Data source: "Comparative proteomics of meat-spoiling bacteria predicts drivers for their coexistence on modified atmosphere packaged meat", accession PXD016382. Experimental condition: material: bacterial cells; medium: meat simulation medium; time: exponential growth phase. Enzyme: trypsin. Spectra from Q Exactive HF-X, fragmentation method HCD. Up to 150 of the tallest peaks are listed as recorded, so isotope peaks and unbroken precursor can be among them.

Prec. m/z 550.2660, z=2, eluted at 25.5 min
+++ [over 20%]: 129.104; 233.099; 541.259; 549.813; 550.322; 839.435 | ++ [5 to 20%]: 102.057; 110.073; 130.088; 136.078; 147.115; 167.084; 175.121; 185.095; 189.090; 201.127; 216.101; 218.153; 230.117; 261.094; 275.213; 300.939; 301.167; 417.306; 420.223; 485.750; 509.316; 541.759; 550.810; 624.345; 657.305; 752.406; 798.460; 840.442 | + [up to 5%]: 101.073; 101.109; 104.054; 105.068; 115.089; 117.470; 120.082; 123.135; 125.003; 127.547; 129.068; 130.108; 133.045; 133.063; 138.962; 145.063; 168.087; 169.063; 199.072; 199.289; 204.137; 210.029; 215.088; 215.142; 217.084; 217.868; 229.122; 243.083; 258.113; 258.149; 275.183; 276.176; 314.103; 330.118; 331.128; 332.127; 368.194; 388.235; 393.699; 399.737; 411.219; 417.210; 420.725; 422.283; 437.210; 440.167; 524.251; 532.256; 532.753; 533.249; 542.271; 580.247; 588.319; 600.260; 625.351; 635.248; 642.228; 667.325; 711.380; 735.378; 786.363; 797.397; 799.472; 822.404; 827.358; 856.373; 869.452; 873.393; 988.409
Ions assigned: y1 = 147.115 | y2 = 275.213 | y3 = 422.283 | y4 = 509.316 | y5 = 624.345 | y6 = 752.406 | y7 = 839.435 | y7^2 = 420.223 | b2 = 261.094 | y1-18 = 129.104 | y1-17 = 130.088 | y6-17 = 735.378 | y6-17^2 = 368.194 | y7-17 = 822.404 | y7-18^2 = 411.219 | b2-18 = 243.083 | b3-18 = 330.118 | a1 = 102.057 | a2 = 233.099 | precursor-18^2 = 541.259 | internal SQD = 331.128 | imm(Q) = 101.073 | imm(K) = 101.109 | imm(M) = 104.054 | imm(F) = 120.082 | y1-18 M+1 = 130.108 | y7^2 M+1 = 420.725 | precursor-18^2 M+1 = 541.759 | y5 M+1 = 625.351 | y7 M+1 = 840.442
Proposed sequence: EMSQDSFKK 99%
Backbone bonds with an ion: 7 of 8
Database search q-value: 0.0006
Neutral mass: 1098.517 Da
Order not shown by the fragments: E1-M2